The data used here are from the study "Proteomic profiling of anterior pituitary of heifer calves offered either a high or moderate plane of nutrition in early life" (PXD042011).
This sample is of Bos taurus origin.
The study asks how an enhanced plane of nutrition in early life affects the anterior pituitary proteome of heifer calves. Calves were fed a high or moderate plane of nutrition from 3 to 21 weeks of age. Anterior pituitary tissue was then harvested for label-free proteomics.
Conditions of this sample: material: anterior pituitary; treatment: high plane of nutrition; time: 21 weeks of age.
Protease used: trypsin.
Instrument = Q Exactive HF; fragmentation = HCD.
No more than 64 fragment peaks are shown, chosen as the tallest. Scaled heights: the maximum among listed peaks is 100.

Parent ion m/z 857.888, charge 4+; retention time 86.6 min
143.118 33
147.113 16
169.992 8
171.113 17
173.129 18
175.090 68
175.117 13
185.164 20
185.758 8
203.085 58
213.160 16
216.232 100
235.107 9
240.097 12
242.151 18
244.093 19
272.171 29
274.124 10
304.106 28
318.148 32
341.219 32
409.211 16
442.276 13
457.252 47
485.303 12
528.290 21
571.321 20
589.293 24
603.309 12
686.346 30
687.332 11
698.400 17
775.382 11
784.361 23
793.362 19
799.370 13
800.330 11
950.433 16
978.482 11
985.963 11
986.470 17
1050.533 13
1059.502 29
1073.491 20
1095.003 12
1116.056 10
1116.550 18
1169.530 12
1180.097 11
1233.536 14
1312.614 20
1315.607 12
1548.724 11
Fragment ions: 175.117 [y(1) +R]; 272.171 [y(2) +P]; 442.276 [y(4) +AV]; 571.321 [y(5) +E]; 686.346 [y(6) +D]; 1050.533 [y(9) +QHV]; 1312.614 [y(11) +FD]; 950.433 [y(16) 2+]; 985.963 [y(17) 2+ +A]; 1059.502 [y(18) 2+ +F]; 1095.003 [y(19) 2+ +A]; 203.085 [b(2) +AM]; 274.124 [b(3) +A]; 175.090 [a(2)]; 244.093 [internal AGD]; 986.470 [y(17) 2+ 13C]
Best hit: AMAGDTSLSENYAFAGMYHVFDQHVDEAVPR (highly likely, 90%)
Modified residues: none
Molecular formula: C150H218N40O49S2
Monoisotopic mass: 3427.5238 Da
Share of listed intensity explained: 34%
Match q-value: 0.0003
Protein: WD repeat-containing protein 13 (WDR13, Q08D81)
Position in protein: 147-177